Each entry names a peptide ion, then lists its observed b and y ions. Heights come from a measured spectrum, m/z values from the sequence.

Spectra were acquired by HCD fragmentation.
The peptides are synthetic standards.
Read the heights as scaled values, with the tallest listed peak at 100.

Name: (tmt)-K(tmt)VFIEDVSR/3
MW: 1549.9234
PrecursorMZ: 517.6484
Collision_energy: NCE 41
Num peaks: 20
175.119 63 y1
262.151 9 y2
294.218 32 b1++
343.752 30 b2++
361.219 85 y3
417.286 47 b3++
473.828 19 b4++
476.246 19 y4
538.349 21 b5++
587.428 8 b1
595.863 100 b6++
605.289 15 y5
645.397 5 b7++
686.497 3 b2
688.913 7 b8++
718.373 15 y6
833.565 3 b3
865.441 16 y7
964.510 14 y8
1190.719 2 b6

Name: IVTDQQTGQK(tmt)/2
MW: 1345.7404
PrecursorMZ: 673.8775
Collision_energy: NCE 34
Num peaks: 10
213.160 51 b2
314.207 12 b3
376.276 55 y1
459.764 8 y6++
504.334 22 y2
561.356 81 y3
662.403 100 y4
790.462 45 y5
918.521 18 y6
1033.548 11 y7

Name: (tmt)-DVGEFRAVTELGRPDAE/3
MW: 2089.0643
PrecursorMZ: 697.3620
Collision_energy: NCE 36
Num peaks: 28
148.060 5 y1
219.098 6 y2
334.124 1 y3
345.197 30 b1
431.177 25 y4
444.266 8 b2
467.253 27 b6++
501.287 13 b3
502.772 5 b7++
552.306 7 b8++
587.278 2 y5
602.830 4 b9++
630.330 100 b4
644.300 14 y6
657.344 5 y12++
667.351 33 b10++
723.893 11 b11++
730.878 88 y13++
752.404 13 b12++
757.384 23 y7
777.398 7 b5
795.400 2 y14++
823.910 5 y15++
873.444 20 y16++
886.427 8 y8
987.474 27 y9
1086.543 8 y10
1157.580 8 y11

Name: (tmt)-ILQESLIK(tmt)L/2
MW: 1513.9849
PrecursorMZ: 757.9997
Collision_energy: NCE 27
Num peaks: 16
343.254 70 b1
456.338 38 b2
489.360 37 y2
584.397 18 b3
586.876 1 y8++
602.444 16 y3
692.452 100 b8++
713.440 22 b4
715.528 6 y4
800.472 6 b5
802.560 20 y5
913.556 9 b6
931.603 11 y6
1026.640 11 b7
1059.661 15 y7
1172.745 25 y8

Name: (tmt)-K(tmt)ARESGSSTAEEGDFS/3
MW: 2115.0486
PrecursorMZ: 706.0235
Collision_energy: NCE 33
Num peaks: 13
106.050 2 y1
253.118 22 y2
472.308 2 b4++
554.209 1 y5
587.851 2 b7++
631.367 5 b8++
681.891 15 b9++
717.409 28 b10++
781.931 41 b11++
846.452 22 b12++
874.963 12 b13++
932.476 100 b14++
1006.010 2 b15++

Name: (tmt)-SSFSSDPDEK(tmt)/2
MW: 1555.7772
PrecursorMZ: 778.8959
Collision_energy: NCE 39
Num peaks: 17
317.202 14 b1
376.276 24 y1
404.234 17 b2
505.318 51 y2
551.303 12 b3
620.345 3 y3
638.335 8 b4
717.398 100 y4
725.367 7 b5
832.425 5 y5
840.394 85 b6
919.457 3 y6
1006.489 4 y7
1052.473 13 b8
1153.557 3 y8
1181.516 4 b9
1240.589 3 y9

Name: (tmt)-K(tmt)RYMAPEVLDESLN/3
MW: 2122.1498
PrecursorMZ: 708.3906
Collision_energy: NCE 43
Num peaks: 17
133.061 32 y1
246.145 6 y2
294.218 1 b1++
372.268 3 b2++
453.800 2 b3++
519.320 7 b4++
554.839 11 b5++
587.428 2 b1
603.365 4 b6++
667.886 100 b7++
717.421 24 b8++
773.963 6 b9++
831.476 38 b10++
895.997 2 b11++
1108.670 1 b5
1334.766 3 b7
1433.834 2 b8

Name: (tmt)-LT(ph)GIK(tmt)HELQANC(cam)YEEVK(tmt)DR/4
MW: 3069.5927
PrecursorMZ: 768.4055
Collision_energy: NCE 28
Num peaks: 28
175.119 81 y1
290.146 3 y2
343.254 23 b1
373.740 25 y4++
438.261 28 y5++
520.297 3 b9+++
524.268 20 b2
526.320 21 b5++
543.976 3 b10+++
581.990 3 b11+++
584.314 4 y7++
594.849 12 b6++
659.370 18 b7++
664.329 4 y8++
694.374 12 b4
715.912 10 b8++
756.869 13 y10++
779.942 5 b9++
793.083 26 y15+++
820.899 12 y11++
830.777 4 y16+++
849.784 100 y17+++
872.482 4 b11++
877.441 39 y12++
927.825 5 b17+++
941.962 15 y13++
966.168 21 b18+++
1010.491 13 y14++

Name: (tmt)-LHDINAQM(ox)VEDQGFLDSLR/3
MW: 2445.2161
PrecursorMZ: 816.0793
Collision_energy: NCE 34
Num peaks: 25
175.119 25 y1
298.174 34 b3++
343.254 7 b1
354.716 23 b4++
375.235 59 y3
411.737 91 b5++
447.256 93 b6++
480.313 20 b2
490.262 26 y4
511.285 100 b7++
584.803 81 b8++
595.340 75 b3
603.346 24 y5
634.337 5 b9++
708.424 31 b4
750.414 19 y6
807.436 68 y7
822.467 48 b5
893.504 51 b6
935.495 39 y8
1021.563 30 b7
1050.521 71 y9
1168.598 6 b8
1179.564 71 y10
1278.632 44 y11

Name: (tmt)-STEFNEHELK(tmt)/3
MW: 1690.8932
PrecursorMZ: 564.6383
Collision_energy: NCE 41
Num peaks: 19
317.202 15 b1
376.276 77 y1
378.234 14 y4++
418.250 19 b2
489.360 100 y2
537.756 11 b7++
547.292 98 b3
573.311 1 y7++
602.278 6 b8++
618.402 85 y3
658.820 1 b9++
694.361 53 b4
755.461 18 y4
808.404 71 b5
884.504 3 y5
937.446 54 b6
998.547 3 y6
1074.505 2 b7
1145.615 1 y7